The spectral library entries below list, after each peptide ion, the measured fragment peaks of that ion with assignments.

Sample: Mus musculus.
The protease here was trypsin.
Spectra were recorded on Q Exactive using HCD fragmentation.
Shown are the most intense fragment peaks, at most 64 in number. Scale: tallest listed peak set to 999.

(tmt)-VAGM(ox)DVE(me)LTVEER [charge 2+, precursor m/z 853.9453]
110.072 : 26
112.087 : 40 = imm R-NH3
116.071 : 95
120.081 : 27
158.093 : 64 = y1-NH3
175.119 : 316 = y1
176.160 : 43
186.153 : 54
188.160 : 85
197.129 : 24
201.124 : 30
229.167 : 30
230.170 : 999 = intact tag
269.125 : 42
287.134 : 39 = y2-NH3
301.244 : 419 = a1
304.162 : 310 = y2
322.176 : 27
329.239 : 339 = b1
340.187 : 25
360.086 : 28
372.281 : 46 = a2
376.276 : 102
398.168 : 28
400.276 : 158 = b2
457.298 : 102 = b3
458.733 : 25
505.319 : 32
507.258 : 45
532.274 : 25 = y4
540.334 : 43 = b4-CH4SO
542.796 : 49
547.308 : 24
601.350 : 83
633.321 : 37 = y5
655.362 : 279 = b5-CH4SO
687.840 : 54
688.340 : 74
719.361 : 64 = b5
746.406 : 27 = y6
754.431 : 144 = b6-CH4SO
800.422 : 26 = b6-H2O
812.942 : 29
818.428 : 39 = b6
821.444 : 28
821.946 : 439 = parent-CH4SO²⁺
822.448 : 488 = parent-CH4SO²⁺ iso1
844.452 : 27
889.463 : 33 = y7
897.489 : 129 = b7-CH4SO
957.490 : 26
961.485 : 30 = b7
988.531 : 190 = y8
1010.574 : 51 = b8-CH4SO
1093.606 : 26
1103.561 : 40 = y9
1111.625 : 25 = b9-CH4SO
1243.624 : 71 = y11-CH4SO
1314.656 : 137 = y12-CH4SO
1413.721 : 26
1484.754 : 43
1485.764 : 84
1486.761 : 99
1487.769 : 100
Est. probability: 90%

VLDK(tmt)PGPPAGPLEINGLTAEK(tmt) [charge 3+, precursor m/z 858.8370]
110.072 : 168
116.071 : 26
120.081 : 134
136.076 : 107
152.143 : 29
155.082 : 153
175.119 : 31
175.156 : 33
176.160 : 36
181.097 : 26
183.150 : 89
188.160 : 65
195.113 : 61
211.145 : 72
212.140 : 64
226.119 : 62 = internal PAG
230.171 : 999 = intact tag
248.181 : 27
252.135 : 28 = internal PGP
266.150 : 71 = internal PPA
268.166 : 27 = internal GPL
301.244 : 206
323.172 : 90 = internal GPPA
329.239 : 299
340.187 : 97 = internal PLE
376.276 : 770 = y1
420.224 : 73 = internal PGPPA
436.256 : 27 = internal PAGPL
442.323 : 164
453.272 : 28 = internal PLEI
459.351 : 34
477.248 : 82 = internal PGPPAG
487.307 : 31 = y2-H2O
504.309 : 62
505.318 : 246 = y2
533.314 : 29
538.839 : 69
552.837 : 36 = b9²⁺
557.351 : 805
574.374 : 145
576.355 : 362 = y3
581.347 : 60 = b10²⁺
581.844 : 60 = b10²⁺ iso1
659.387 : 36 = y4-H2O
662.355 : 26
672.416 : 89
677.404 : 434 = y4
685.445 : 184 = b4
686.413 : 86 = b12²⁺
737.436 : 31
750.937 : 61 = b13²⁺
751.440 : 149
790.490 : 58 = y5
807.976 : 29
839.520 : 75 = b6
847.511 : 166 = y6
868.496 : 100 = y15²⁺
944.526 : 37 = y7-NH3
961.551 : 262 = y7
1074.633 : 104 = y8
1203.679 : 62 = y9
1413.813 : 32 = y11
1470.852 : 26 = y12
1471.841 : 29
Est. probability: 99%

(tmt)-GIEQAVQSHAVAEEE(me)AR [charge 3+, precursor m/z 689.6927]
101.072 : 133 = imm Q
110.072 : 999 = imm H
116.071 : 79
143.118 : 49 = internal AV-CO
158.093 : 117 = y1-NH3
171.113 : 44 = internal AV
175.119 : 326 = y1
179.093 : 78
181.109 : 57 = internal HA-CO
197.104 : 148 = internal SH-CO
198.088 : 71
201.087 : 60 = internal AE
209.104 : 166 = internal HA
225.099 : 138 = internal SH
228.135 : 50 = internal VQ
229.130 : 57 = y2-NH3
230.171 : 285 = intact tag
246.156 : 44 = y2
287.192 : 123 = b1
290.162 : 69
296.136 : 119 = internal SHA
301.212 : 68
329.193 : 124
330.131 : 45 = internal AEE
364.711 : 147
372.281 : 107 = a2
376.276 : 55
385.220 : 42
389.215 : 142 = y3
400.276 : 242 = b2
415.281 : 69
518.258 : 228 = y4
529.319 : 358 = b3
534.336 : 51
546.345 : 101
564.362 : 45
567.810 : 47
576.324 : 90
581.316 : 76 = b9-H2O²⁺
590.322 : 63 = b9²⁺
611.843 : 54
625.838 : 100 = b10²⁺
629.383 : 65 = a4
634.006 : 48
647.299 : 94 = y5
653.414 : 65
654.018 : 54
657.378 : 687 = b4
660.021 : 48
671.423 : 350
700.419 : 162 = a5
718.337 : 372 = y6
728.415 : 856 = b5
799.486 : 74 = a6
817.406 : 402 = y7
827.483 : 390 = b6
888.443 : 534 = y8
955.542 : 237 = b7
1024.564 : 141 = b8-H2O
1025.487 : 119
1042.576 : 167 = b8
1112.536 : 127 = y10
1223.571 : 44 = y11-NH3
1240.594 : 53 = y11
Est. probability: 85%